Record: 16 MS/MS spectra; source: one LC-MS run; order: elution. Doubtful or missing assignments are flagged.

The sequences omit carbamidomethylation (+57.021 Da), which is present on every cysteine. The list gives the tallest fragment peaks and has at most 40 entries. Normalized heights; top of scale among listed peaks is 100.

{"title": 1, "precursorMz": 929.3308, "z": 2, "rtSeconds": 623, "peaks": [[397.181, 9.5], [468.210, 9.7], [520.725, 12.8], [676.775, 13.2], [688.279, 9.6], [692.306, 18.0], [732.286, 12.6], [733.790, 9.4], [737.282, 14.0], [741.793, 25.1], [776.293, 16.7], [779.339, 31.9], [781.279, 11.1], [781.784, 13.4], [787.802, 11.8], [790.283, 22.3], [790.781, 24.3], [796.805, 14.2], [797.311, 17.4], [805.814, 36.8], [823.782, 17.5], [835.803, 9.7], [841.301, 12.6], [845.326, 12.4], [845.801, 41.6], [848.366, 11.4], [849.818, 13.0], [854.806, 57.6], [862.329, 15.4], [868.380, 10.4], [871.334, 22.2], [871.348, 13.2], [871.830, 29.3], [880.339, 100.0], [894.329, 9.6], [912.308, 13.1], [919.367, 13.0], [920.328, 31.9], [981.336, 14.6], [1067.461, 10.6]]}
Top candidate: AHSTASHSSSNS(+79.97)EDTEM (0.45); AHSTASHSSSNSEDT(+79.97)EM (0.20); AHSTASHSS(+79.97)SNSEDTEM (0.15); AHSTASHSSS(+79.97)NSEDTEM (0.15)
The fragments leave the site open.
Peaks accounted for, assuming the first: {"397.18": "b4+", "692.31": "b7+", "776.29": "y15-H3PO4++", "779.34": "b8+", "781.28": "b15-H2O++", "781.78": "b15-H2O++ 13C", "790.28": "b15++", "790.78": "b15++ 13C", "805.81": "b16-H3PO4++", "845.80": "b16-H2O++", "848.37": "b9-H2O+", "854.81": "b16++", "880.34": "prec-H3PO4++", "920.33": "prec-H2O++", "981.34": "y9-H3PO4+"}

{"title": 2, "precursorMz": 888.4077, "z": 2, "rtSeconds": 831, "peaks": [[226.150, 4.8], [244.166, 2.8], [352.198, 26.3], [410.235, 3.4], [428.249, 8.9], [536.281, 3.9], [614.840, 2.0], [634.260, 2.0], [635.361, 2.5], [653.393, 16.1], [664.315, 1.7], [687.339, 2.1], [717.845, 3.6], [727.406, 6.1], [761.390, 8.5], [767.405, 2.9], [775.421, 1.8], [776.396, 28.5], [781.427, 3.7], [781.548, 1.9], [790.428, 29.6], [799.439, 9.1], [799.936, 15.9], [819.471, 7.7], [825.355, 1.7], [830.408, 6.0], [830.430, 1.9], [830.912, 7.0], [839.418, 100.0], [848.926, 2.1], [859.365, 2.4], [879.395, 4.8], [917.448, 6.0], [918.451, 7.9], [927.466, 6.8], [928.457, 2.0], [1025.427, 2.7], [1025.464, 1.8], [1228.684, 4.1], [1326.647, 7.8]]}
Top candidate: GS(+79.97)PKPSPQPS(+79.97)PKPSPK (0.90)
Peaks accounted for: {"244.17": "y2+", "352.20": "b4-H3PO4+", "410.24": "y4-H2O+", "428.25": "y4+", "536.28": "b6-H3PO4+", "614.84": "y12-H3PO4++", "634.26": "b6+", "653.39": "y6+", "717.85": "b14-H3PO4++", "727.41": "y14-H3PO4++", "761.39": "b8-H3PO4+", "767.41": "y14-H2O++", "776.40": "y14++", "819.47": "y8-H3PO4+", "839.42": "prec-H3PO4++", "859.37": "b8+", "879.40": "prec-H2O++", "917.45": "y8+", "1025.43": "b10-H3PO4+", "1228.68": "y12-H3PO4+", "1326.65": "y12+"}

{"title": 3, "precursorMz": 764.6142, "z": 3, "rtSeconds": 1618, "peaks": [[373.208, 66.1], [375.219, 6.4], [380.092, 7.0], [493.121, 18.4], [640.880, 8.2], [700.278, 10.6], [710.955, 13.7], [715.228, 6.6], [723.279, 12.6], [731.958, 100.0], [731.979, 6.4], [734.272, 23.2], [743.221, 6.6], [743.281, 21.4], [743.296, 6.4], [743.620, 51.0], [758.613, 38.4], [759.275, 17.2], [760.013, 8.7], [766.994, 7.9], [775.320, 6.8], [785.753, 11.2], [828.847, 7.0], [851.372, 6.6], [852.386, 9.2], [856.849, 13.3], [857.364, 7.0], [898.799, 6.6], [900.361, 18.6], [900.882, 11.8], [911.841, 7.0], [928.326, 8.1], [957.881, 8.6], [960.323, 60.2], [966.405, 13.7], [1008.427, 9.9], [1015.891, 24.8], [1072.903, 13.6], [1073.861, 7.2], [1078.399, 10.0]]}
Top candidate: M(+15.99)DDDSYSHHS(+79.97)GLEYADPEK (0.70); M(+15.99)DDDSYS(+79.97)HHSGLEYADPEK (0.15); M(+15.99)DDDSYSHHSGLEY(+79.97)ADPEK (0.10)
The fragments leave the site open.
Peaks accounted for, assuming the first: {"373.21": "y3+", "493.12": "b4+", "723.28": "y12-NH3++", "731.96": "prec-H3PO4+++", "743.22": "b6+", "743.28": "prec-CH4SO+++", "743.62": "prec-CH4SO+++ 13C", "758.61": "prec-H2O+++", "775.32": "y13++", "785.75": "b13++", "851.37": "y7+", "856.85": "y14++", "900.36": "y15++", "957.88": "y16++", "960.32": "b16++", "966.41": "y17-H3PO4++", "1072.90": "y18++"}

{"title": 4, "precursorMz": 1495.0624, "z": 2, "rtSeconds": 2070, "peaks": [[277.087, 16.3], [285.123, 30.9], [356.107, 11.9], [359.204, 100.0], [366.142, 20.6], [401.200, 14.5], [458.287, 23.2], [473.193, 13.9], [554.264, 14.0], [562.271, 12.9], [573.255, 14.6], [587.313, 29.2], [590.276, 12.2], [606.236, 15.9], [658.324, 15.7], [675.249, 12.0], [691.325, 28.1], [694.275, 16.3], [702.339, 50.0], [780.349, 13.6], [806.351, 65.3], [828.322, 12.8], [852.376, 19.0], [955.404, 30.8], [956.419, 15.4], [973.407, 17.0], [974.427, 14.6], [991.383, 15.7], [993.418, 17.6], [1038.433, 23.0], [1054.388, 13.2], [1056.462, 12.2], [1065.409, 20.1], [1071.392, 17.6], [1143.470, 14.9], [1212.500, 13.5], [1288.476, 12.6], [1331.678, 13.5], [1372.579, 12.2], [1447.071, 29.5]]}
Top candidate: SISQSSTDSYSSAASY(+79.97)TDS(+79.97)SDDEVSPR (0.20); SISQSSTDSYSSAAS(+79.97)YTDS(+79.97)SDDEVSPR (0.15); SISQSSTDSYSSAASY(+79.97)TDSS(+79.97)DDEVSPR (0.10); SISQSSTDSYSS(+79.97)AASYTDS(+79.97)SDDEVSPR (0.10); none of these (0.45)
The fragments leave the site open.
Peaks accounted for, assuming the first: {"359.20": "y3+", "573.26": "b6-NH3+", "587.31": "y5+", "590.28": "b6+", "691.33": "b7+", "702.34": "y6+", "806.35": "b8+", "973.41": "y9-H3PO4+", "1038.43": "b10-H2O+", "1071.39": "y9+", "1143.47": "b11+", "1212.50": "b12-H2O+", "1372.58": "b14+"}

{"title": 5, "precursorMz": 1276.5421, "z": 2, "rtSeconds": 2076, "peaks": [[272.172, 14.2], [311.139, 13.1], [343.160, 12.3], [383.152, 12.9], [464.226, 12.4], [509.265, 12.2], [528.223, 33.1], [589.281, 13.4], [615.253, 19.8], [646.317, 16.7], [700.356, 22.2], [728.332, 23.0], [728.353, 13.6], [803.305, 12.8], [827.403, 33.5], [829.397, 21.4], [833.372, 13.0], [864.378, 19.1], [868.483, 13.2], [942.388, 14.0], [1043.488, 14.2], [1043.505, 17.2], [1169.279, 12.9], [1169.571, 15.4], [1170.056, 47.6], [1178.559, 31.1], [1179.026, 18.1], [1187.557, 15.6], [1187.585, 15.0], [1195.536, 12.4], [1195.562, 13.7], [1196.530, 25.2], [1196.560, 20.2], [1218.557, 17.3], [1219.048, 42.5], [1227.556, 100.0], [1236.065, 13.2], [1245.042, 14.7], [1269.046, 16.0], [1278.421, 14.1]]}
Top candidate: HGSM(+15.99)VSLVS(+79.97)GASGYSATSTSS(+79.97)FKK (0.10); HGSM(+15.99)VSLVS(+79.97)GASGYSATSTS(+79.97)SFKK (0.05); HGSM(+15.99)VSLVSGAS(+79.97)GYSATSTSS(+79.97)FKK (0.05); HGSM(+15.99)VSLVSGASGYS(+79.97)ATSTSS(+79.97)FKK (0.05); none of these (0.75)
The fragments leave the site open.
Peaks accounted for, assuming the first: {"464.23": "b5-CH4SO+", "528.22": "b5+", "589.28": "y4+", "615.25": "b6+", "728.33": "b7+", "827.40": "b8+", "864.38": "y7+", "1227.56": "prec-H3PO4++"}

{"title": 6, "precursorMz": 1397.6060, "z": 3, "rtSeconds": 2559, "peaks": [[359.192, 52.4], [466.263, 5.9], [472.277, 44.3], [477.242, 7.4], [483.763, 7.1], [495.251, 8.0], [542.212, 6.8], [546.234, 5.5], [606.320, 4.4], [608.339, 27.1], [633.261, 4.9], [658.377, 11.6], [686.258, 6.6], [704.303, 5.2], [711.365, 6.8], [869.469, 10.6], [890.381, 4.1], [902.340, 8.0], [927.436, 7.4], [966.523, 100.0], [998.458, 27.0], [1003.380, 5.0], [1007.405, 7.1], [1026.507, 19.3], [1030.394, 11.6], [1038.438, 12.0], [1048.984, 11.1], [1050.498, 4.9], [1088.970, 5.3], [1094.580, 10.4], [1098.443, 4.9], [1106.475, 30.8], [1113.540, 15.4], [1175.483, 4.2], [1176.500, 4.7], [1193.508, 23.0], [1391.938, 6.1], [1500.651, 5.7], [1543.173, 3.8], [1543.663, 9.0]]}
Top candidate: APT(+79.97)PVSASSEVSPESQEDSETPAEEDSGSEQPPNSVLPDK (0.25); APTPVSASSEVS(+79.97)PESQEDSETPAEEDSGSEQPPNSVLPDK (0.10); APTPVSASSEVSPES(+79.97)QEDSETPAEEDSGSEQPPNSVLPDK (0.10); APTPVSASSEVSPESQEDS(+79.97)ETPAEEDSGSEQPPNSVLPDK (0.10); none of these (0.45)
The fragments leave the site open.
Peaks accounted for, assuming the first: {"359.19": "y3+", "472.28": "y4+", "483.76": "y9++", "542.21": "PAEED internal", "546.23": "b5+", "606.32": "b7-H3PO4+", "608.34": "PPNSVL internal", "633.26": "b6+", "658.38": "y6+", "686.26": "PESQED internal", "704.30": "b7+", "869.47": "y8+", "966.52": "y9+", "998.46": "y19++", "1007.41": "b10+", "1048.98": "y20++", "1094.58": "y10+", "1106.48": "b11+", "1175.48": "b12-H2O+", "1193.51": "b12+", "1391.94": "prec-NH3+++", "1543.17": "y29++", "1543.66": "y29++ 13C"}

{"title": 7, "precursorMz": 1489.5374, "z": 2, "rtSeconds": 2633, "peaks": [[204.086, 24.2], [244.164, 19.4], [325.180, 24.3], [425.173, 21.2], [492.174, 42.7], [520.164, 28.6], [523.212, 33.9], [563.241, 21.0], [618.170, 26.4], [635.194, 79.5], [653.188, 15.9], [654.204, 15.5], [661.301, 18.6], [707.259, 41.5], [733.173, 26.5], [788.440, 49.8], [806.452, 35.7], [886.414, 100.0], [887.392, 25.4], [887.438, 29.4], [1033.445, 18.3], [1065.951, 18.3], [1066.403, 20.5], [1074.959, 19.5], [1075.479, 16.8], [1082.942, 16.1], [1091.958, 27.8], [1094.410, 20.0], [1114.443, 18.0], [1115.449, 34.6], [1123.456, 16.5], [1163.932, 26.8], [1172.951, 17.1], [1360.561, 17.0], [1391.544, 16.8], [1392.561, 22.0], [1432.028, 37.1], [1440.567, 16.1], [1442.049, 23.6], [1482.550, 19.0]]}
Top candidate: DGDS(+79.97)YDPYDFSDTEEEM(+15.99)PQVHT(+79.97)PK (0.80); none of these (0.20)
Peaks accounted for: {"244.16": "y2+", "425.17": "y3+", "520.16": "b5-H3PO4+", "523.21": "PYDF internal", "635.19": "b6-H3PO4+", "661.30": "y5+", "733.17": "b6+", "788.44": "y7-H3PO4+", "886.41": "y7+", "1033.45": "y8+", "1066.40": "y17-NH3++", "1114.44": "y18-H2O++", "1123.46": "y18++", "1432.03": "y23++", "1440.57": "prec-H3PO4++"}

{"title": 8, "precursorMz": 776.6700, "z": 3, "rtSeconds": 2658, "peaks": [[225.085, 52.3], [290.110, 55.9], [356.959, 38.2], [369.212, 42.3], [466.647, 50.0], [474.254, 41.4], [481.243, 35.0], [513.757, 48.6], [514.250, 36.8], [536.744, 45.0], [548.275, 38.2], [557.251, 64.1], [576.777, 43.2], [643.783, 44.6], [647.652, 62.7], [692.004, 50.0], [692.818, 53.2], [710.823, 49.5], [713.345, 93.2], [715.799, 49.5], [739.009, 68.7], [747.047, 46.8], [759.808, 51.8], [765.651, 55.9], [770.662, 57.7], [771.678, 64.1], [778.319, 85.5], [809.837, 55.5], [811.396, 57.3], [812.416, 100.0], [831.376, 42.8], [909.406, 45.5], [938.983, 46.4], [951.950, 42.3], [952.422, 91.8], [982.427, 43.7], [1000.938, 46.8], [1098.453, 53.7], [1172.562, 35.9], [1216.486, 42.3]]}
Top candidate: HGSMVS(+79.97)LVSGASGYSATSTSSFK (0.30); GLAEVQQDGEAEEGAT(+79.97)SDGEKK (0.10); HGS(+79.97)MVSLVSGASGYSATSTSSFK (0.10); HGSMVSLVS(+79.97)GASGYSATSTSSFK (0.05); none of these (0.45)
Peaks accounted for, assuming the first: {"548.28": "b12-H3PO4++", "576.78": "b13-H3PO4++", "710.82": "y15-NH3++", "770.66": "prec-H2O+++", "811.40": "y8-NH3+", "831.38": "b18-H3PO4++"}

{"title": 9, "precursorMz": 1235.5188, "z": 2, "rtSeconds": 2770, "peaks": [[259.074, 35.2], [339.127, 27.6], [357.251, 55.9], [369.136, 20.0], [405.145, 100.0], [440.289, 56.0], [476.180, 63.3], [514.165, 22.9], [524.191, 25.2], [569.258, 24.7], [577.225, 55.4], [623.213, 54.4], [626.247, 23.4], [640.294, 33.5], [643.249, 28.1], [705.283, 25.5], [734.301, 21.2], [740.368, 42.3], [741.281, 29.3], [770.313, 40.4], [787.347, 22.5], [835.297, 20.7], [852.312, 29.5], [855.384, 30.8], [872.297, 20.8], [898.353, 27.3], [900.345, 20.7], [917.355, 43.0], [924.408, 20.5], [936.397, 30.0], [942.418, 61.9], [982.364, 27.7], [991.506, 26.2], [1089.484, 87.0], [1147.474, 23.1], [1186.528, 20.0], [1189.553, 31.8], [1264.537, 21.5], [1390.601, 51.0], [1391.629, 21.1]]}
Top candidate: M(+15.99)QEAM(+15.99)TQEVSDVFSDTTT(+79.97)PIK (0.95)
Peaks accounted for: {"259.07": "b2-NH3+", "357.25": "y3+", "405.15": "b3+", "440.29": "y4-H3PO4+", "476.18": "b4+", "623.21": "b5+", "740.37": "y6+", "835.30": "b7-NH3+", "852.31": "b7+", "855.38": "y7+", "924.41": "y16++", "942.42": "y8+", "991.51": "y9-H3PO4+", "1089.48": "y9+", "1186.53": "prec-H3PO4++", "1390.60": "y12+"}

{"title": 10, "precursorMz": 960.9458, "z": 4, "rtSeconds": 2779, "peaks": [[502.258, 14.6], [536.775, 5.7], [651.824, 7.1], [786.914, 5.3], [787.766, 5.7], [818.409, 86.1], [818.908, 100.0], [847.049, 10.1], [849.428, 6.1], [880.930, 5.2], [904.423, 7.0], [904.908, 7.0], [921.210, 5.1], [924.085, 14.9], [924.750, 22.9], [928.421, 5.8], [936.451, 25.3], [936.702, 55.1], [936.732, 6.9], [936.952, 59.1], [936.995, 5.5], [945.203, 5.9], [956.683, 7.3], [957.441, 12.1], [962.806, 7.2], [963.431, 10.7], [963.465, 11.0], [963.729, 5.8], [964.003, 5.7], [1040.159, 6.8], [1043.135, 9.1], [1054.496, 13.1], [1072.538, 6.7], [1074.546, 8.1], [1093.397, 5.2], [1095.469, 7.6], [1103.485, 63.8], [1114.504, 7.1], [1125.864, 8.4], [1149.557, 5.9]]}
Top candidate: NIS(+79.97)AGSLGSLLGHHHGQGAESDPHVTEPLM(+15.99)GGVPETR (0.20); NISAGS(+79.97)LGSLLGHHHGQGAESDPHVTEPLM(+15.99)GGVPETR (0.20); NISAGSLGS(+79.97)LLGHHHGQGAESDPHVTEPLM(+15.99)GGVPETR (0.15); none of these (0.45)
The fragments leave the site open.
Peaks accounted for, assuming the first: {"502.26": "y4+", "536.78": "y10++", "651.82": "y12++", "818.41": "y15++", "818.91": "y15++ 13C", "847.05": "b25+++", "936.45": "prec-H3PO4++++", "936.70": "prec-H3PO4++++ 13C", "936.95": "prec-H3PO4++++ 13C2", "956.68": "prec-NH3++++", "963.43": "b10-NH3+", "1040.16": "y30+++", "1054.50": "b22-H3PO4++", "1072.54": "y10+", "1103.49": "b22++", "1125.86": "y33+++", "1149.56": "y34+++"}

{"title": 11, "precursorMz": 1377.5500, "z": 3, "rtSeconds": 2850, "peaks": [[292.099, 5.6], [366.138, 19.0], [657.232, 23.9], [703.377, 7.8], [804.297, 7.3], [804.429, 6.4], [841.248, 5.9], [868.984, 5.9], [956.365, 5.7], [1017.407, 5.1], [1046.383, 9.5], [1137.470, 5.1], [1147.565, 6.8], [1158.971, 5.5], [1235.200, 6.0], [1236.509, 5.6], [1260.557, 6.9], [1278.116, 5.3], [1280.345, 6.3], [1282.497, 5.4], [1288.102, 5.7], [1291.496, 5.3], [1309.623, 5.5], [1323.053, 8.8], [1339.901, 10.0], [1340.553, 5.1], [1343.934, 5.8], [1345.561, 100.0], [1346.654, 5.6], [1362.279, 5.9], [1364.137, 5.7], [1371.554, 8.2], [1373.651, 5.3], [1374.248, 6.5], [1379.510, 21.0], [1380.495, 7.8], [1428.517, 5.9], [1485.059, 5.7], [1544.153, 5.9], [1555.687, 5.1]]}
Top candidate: YVES(+79.97)DDEKPLDDETVNEDASNENS(+79.97)ENDITMQSLPK (0.20); YVES(+79.97)DDEKPLDDETVNEDAS(+79.97)NENSENDITMQSLPK (0.10); Y(+79.97)VESDDEKPLDDETVNEDASNENS(+79.97)ENDITMQSLPK (0.05); YVES(+79.97)DDEKPLDDET(+79.97)VNEDASNENSENDITMQSLPK (0.05); none of these (0.60)
The fragments leave the site open.
Peaks accounted for, assuming the first: {"703.38": "y6+", "804.43": "y7+", "956.37": "b16-H2O++", "1046.38": "b8+", "1323.05": "y23++", "1371.55": "b11+", "1379.51": "b24-H3PO4++", "1428.52": "b24++"}

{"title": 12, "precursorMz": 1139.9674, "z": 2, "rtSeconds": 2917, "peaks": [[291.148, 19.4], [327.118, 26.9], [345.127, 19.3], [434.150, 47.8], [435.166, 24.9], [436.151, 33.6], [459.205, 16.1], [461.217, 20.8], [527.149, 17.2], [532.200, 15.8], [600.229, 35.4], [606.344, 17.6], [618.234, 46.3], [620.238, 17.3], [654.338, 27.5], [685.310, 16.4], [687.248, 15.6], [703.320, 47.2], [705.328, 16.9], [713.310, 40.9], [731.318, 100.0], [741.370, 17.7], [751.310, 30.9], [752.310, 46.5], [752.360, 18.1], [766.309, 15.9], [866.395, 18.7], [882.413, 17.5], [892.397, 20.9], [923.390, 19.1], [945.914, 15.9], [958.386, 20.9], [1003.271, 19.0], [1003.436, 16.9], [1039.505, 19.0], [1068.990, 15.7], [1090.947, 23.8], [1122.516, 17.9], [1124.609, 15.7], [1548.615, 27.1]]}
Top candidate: CICPSLPYSPVSS(+79.97)PQSS(+79.97)PR (0.20); CICPSLPYS(+79.97)PVSSPQSS(+79.97)PR (0.20); CICPSLPYSPVSS(+79.97)PQS(+79.97)SPR (0.05); none of these (0.55)
The fragments leave the site open.
Peaks accounted for, assuming the first: {"434.15": "b3+", "600.23": "b5-H2O+", "618.23": "b5+", "703.32": "a6+", "713.31": "b6-H2O+", "731.32": "b6+", "751.31": "y6+", "923.39": "y16++", "1548.62": "y13+"}

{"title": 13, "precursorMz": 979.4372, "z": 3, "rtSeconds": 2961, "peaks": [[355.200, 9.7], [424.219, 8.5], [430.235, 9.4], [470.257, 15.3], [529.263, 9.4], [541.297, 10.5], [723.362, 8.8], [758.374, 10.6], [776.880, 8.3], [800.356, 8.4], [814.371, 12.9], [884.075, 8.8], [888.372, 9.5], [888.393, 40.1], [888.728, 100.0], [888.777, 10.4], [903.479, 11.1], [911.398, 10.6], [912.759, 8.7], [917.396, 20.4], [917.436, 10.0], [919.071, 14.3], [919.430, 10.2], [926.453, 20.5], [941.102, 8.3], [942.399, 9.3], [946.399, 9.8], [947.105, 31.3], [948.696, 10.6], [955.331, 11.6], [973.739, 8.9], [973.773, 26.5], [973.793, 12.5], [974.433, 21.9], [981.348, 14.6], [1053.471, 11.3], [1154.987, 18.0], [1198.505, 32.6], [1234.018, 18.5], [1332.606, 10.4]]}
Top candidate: VSSPVASGM(+15.99)SSPSGGSTVSFSHT(+79.97)LPDFSK (0.15); VSSPVASGM(+15.99)SS(+79.97)PSGGSTVSFSHTLPDFSK (0.10); VSSPVASGM(+15.99)SSPSGGSTVSFS(+79.97)HTLPDFSK (0.05); VSSPVASGM(+15.99)SSPS(+79.97)GGSTVSFSHTLPDFSK (0.05); none of these (0.65)
The fragments leave the site open.
Peaks accounted for, assuming the first: {"470.26": "b5+", "541.30": "b6+", "814.37": "b9-H2O+", "888.39": "y26+++", "888.73": "y26+++ 13C", "917.40": "y17++", "919.43": "b10+", "926.45": "y8-H3PO4+", "973.77": "prec-NH3+++", "1154.99": "y22++", "1198.51": "y23++", "1234.02": "y24++"}

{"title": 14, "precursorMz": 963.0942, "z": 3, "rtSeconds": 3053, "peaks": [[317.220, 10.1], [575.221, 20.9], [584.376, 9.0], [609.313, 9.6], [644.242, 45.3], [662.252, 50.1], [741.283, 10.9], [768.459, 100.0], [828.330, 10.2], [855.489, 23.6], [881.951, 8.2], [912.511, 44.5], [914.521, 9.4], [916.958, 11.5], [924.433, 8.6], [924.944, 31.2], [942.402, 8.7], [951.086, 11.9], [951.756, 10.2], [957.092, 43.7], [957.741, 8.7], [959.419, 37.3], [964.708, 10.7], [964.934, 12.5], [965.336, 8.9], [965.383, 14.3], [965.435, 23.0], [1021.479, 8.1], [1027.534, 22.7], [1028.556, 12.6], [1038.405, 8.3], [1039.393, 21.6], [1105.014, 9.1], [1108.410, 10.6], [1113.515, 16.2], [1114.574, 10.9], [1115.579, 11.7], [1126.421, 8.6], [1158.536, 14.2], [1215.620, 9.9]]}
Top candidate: MQNNSSPSIS(+79.97)PNTSFTSDGSPSPLGGIK (0.60); MQNNSSPSISPNTS(+79.97)FTSDGSPSPLGGIK (0.15); MQNNSSPSISPNT(+79.97)SFTSDGSPSPLGGIK (0.05); none of these (0.20)
The fragments leave the site open.
Peaks accounted for, assuming the first: {"317.22": "y3+", "575.22": "b5+", "584.38": "y6+", "644.24": "b6-H2O+", "662.25": "b6+", "768.46": "y8+", "828.33": "b8-H2O+", "855.49": "y9+", "912.51": "y10+", "942.40": "b9-NH3+", "957.09": "prec-H2O+++", "959.42": "b9+", "964.93": "y19++", "965.44": "y19++ 13C", "1021.48": "y20++", "1027.53": "y11+", "1105.01": "y22-NH3++", "1108.41": "b10-H2O+", "1113.52": "y22++", "1114.57": "y12+", "1115.58": "y12+ 13C", "1126.42": "b10+", "1215.62": "y13+"}

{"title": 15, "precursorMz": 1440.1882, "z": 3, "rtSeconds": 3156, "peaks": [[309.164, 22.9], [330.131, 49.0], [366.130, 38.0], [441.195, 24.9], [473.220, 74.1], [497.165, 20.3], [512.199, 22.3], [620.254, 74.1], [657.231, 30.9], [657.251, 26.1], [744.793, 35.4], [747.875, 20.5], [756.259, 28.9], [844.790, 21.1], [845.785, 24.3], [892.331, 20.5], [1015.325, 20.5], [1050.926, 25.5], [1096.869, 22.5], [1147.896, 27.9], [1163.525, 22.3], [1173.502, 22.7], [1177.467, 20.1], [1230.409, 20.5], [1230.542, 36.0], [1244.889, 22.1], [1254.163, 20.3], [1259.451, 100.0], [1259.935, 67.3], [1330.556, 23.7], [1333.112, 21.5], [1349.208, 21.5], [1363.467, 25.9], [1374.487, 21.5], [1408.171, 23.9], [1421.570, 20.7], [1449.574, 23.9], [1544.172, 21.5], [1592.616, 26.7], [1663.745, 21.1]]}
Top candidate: FSEM(+15.99)MNNMGGDEDVDLPEVDGADDDSQDS(+79.97)DDEKM(+15.99)PDLE (0.40); FSEM(+15.99)MNNMGGDEDVDLPEVDGADDDS(+79.97)QDSDDEKM(+15.99)PDLE (0.10); FSEMM(+15.99)NNMGGDEDVDLPEVDGADDDS(+79.97)QDSDDEKM(+15.99)PDLE (0.05); none of these (0.45)
The fragments leave the site open.
Peaks accounted for, assuming the first: {"441.20": "PEVD internal", "473.22": "y4+", "620.25": "y5+", "756.26": "b6+", "1096.87": "y19++", "1230.41": "b11+", "1259.45": "y22++"}

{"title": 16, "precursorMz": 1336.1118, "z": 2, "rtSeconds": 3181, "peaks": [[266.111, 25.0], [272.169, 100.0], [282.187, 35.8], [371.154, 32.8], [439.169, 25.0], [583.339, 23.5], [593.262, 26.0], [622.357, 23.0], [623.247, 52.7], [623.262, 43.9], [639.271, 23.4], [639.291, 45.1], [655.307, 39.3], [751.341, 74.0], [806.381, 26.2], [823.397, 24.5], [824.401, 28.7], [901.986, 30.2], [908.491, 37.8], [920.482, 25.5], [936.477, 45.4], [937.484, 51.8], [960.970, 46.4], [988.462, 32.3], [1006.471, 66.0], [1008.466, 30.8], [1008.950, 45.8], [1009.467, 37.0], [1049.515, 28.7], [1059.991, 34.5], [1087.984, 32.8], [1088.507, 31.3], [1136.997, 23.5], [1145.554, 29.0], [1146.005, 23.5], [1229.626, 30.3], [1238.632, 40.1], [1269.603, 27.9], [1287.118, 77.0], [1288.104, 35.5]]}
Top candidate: GLNPDGTPALSTLGGFS(+79.97)PASKPSS(+79.97)PR (0.85); none of these (0.15)
Peaks accounted for: {"272.17": "y2+", "371.15": "PDGT internal", "439.17": "y3+", "583.34": "PALSTL internal", "623.26": "y5+", "655.31": "b7+", "751.34": "y6+", "806.38": "b9-NH3+", "823.40": "b9+", "908.49": "y9-H3PO4+", "936.48": "b10+", "937.48": "b10+ 13C", "988.46": "y9-H2O+", "1006.47": "y9+", "1008.95": "y19++", "1087.98": "y21++", "1137.00": "y22-NH3++", "1287.12": "prec-H3PO4++"}

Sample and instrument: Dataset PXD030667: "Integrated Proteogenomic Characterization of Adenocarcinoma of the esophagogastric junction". Sample from Homo sapiens. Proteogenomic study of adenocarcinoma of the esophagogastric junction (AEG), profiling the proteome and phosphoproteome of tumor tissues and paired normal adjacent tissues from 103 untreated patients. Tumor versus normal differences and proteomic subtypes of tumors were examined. Protease used: trypsin. Acquired on autoflex.